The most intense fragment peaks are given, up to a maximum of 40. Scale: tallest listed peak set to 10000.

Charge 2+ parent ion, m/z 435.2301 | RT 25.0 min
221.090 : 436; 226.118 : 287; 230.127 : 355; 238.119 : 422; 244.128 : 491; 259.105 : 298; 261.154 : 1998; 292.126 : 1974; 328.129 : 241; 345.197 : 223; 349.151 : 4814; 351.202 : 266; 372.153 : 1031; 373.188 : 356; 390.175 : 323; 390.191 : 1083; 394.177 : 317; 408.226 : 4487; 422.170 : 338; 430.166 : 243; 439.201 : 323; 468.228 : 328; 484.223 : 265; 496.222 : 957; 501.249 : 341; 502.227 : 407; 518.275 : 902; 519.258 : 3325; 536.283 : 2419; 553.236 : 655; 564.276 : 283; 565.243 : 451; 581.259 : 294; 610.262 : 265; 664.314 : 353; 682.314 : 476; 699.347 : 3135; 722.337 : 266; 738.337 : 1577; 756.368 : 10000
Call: LGYQFNK
Confidence: 99%
Molecular formula: C41H60N10O11
Calculated monoisotopic mass: 868.4443 Da
Precursor mass error: +1.5 ppm
Protein's organism: Caulobacter vibrioides
Neutral mass: 868.446 Da
Residues the ladder does not order: N6-K7
Assigned peaks:
* 756.368 = y6
* 349.151 = int GYQ
* 408.226 = y3
* 519.258 = y4-17
* 699.347 = y5
* 536.283 = y4
* 261.154 = y2
* 496.222 = int GYQF
* 518.275 = y4-18
* 244.128 = y2-17
* 682.314 = y5-17
* 221.090 = int GY
* 390.175 = int QFN
* 439.201 = int YQF

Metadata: Origin (species): Caulobacter vibrioides NA1000. Experimental condition: strain: NA1000; material: whole cells. The enzyme used for digestion was trypsin. Instrument | timsTOF Pro.